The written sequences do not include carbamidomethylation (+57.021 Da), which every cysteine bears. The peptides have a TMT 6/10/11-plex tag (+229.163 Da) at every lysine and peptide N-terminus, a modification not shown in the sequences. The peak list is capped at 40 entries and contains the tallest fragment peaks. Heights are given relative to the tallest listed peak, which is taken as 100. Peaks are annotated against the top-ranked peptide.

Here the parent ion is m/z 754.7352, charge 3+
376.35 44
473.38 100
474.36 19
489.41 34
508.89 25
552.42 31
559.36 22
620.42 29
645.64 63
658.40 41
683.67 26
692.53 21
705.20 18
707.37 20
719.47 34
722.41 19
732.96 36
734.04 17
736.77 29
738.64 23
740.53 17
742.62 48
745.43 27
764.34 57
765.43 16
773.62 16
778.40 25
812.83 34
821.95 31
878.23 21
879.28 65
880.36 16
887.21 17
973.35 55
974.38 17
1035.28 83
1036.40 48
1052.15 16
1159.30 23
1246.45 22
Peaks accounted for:
- y1, 376.35
- y2, 489.41
- y7(2+), 508.89
- y8(2+), 552.42
- b3, 559.36
- y3, 620.42
- y10(2+) or y16(3+), 645.64
- b4, 658.40
- b11(2+), 692.53
- y4, 707.37
- y5, 764.34
- y5 M+1, 765.43
- b13(2+), 778.40
- b14-H2O(2+), 812.83
- b14(2+), 821.95
- b15-H2O(2+), 878.23
- y6, 879.28
- y6 M+1, 880.36
- b15(2+), 887.21
- b7, 973.35
- b7 M+1, 974.38
- b9, 1159.30
- b10, 1246.45
Candidates, best first:
1) VMVVVTDGESHDGSMLK (0.99)
Matched intensity: 56%; Bonds covered: 11 of 16; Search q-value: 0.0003; Protein match: Integrin alpha-2 (ITGA2, P17301); Location: 277-293; Order taken from the database: V1-V3, V5-D7, G8-E9

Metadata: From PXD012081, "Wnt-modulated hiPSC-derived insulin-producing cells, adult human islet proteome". The sample derives from Homo sapiens. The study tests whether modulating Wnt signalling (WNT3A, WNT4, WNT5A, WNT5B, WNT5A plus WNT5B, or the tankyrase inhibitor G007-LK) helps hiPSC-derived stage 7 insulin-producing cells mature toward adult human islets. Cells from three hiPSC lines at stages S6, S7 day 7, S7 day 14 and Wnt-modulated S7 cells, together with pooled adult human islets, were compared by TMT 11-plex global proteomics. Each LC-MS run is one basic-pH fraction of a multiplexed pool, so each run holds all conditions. Sample conditions: run type: fraction series; material: hiPSC-derived pancreatic endocrine cells and adult pancreatic islets (mixed in TMT pool); extract: basic pH reversed-phase peptide fraction. Proteolysis: trypsin. Recorded with CID fragmentation (instrument: Orbitrap Fusion). Expect fragment mass errors of up to 0.5 m/z.